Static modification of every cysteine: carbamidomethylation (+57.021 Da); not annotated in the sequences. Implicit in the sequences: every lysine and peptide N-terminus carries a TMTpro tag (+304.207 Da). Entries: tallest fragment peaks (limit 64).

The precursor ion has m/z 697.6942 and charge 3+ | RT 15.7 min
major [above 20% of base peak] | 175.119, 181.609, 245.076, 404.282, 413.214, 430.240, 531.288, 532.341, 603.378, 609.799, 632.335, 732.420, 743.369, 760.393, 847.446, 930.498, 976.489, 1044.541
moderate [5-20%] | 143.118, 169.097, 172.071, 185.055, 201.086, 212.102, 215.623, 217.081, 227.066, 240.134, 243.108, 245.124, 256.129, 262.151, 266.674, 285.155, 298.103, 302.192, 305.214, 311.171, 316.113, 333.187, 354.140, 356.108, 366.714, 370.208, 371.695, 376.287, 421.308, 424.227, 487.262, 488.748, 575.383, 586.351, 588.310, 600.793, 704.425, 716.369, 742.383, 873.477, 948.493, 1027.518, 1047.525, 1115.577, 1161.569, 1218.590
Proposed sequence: VQAEDEANGLQTTPASR [confident, 99%]
Formula: C80[13C]7H144N24[15N]2O33 | Theoretical neutral mass: 2090.0565 Da | Share of listed intensity explained: 84% | Species: Homo sapiens | Measured neutral mass: 2090.061 Da | Residues whose order the peaks leave open: none
Assignments: 175.12 [y1], 262.15 [y2], 333.19 [y3], 430.24 [y4], 215.62 [y4++], 531.29 [y5], 632.34 [y6], 760.39 [y7], 873.48 [y8], 930.50 [y9], 1044.54 [y10], 1115.58 [y11], 404.28 [b1], 532.34 [b2], 603.38 [b3], 732.42 [b4], 847.45 [b5], 976.49 [b6], 1047.53 [b7], 1161.57 [b8], 1218.59 [b9], 245.12 [y2-NH3], 413.21 [y4-NH3], 742.38 [y7-H2O], 743.37 [y7-NH3], 371.70 [y7-H2O++], 1027.52 [y10-NH3], 586.35 [b3-NH3], 376.29 [a1], 575.38 [a3], 704.43 [a4], 948.49 [a6], 169.10 [internal PA], 172.07 [internal NG], 201.09 [internal AE], 217.08 [internal ED-CO], 227.07 [internal ED-H2O], 243.11 [internal ANG], 245.08 [internal ED], 256.13 [internal PAS], 285.16 [internal NGL], 298.10 [internal AED-H2O], 316.11 [internal AED], 305.21 [intact tag]

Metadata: Sampled organism(s): Homo sapiens. Recorded for this sample: material: Merkel cell carcinoma cells. The enzyme used for digestion was trypsin. Note that the data were acquired on Orbitrap Eclipse with HCD fragmentation.